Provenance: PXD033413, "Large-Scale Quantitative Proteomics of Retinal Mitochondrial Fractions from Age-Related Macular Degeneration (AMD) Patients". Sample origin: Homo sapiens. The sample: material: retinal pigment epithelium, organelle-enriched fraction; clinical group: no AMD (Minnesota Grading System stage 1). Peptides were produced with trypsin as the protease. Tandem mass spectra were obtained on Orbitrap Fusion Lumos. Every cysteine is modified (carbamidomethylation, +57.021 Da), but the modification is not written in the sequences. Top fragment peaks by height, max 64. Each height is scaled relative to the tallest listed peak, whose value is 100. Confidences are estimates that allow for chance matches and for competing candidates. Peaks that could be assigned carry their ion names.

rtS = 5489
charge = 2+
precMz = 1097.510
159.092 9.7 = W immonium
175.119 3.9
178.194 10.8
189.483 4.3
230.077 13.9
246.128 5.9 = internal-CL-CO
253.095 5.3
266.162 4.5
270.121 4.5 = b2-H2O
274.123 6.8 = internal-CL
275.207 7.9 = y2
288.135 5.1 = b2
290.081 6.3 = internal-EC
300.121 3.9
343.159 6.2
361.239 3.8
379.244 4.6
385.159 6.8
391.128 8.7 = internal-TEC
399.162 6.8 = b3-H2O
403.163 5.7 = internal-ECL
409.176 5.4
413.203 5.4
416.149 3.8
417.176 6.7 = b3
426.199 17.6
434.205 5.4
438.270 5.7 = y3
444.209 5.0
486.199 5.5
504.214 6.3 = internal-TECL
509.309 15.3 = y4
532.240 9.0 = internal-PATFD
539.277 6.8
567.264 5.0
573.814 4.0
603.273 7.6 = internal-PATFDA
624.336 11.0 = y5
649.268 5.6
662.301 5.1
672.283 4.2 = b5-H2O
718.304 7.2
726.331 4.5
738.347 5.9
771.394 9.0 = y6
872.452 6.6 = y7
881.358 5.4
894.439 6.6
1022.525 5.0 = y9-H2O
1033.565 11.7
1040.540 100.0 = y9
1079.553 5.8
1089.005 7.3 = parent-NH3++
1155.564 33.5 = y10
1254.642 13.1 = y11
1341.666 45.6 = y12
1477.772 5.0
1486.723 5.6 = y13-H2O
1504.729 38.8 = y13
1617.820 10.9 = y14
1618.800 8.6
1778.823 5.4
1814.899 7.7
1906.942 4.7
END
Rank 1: WTECLYSVDPATFDAYKK
Chance of being right: 99%
Chemical formula: C101H144N22O31S
Backbone bonds with an ion: 14 of 17
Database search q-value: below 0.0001
Protein match: Oxysterol-binding protein-related protein 1 (OSBPL1A, Q9BXW6)
Taxon: Homo sapiens
Observed mass: 2193.005 Da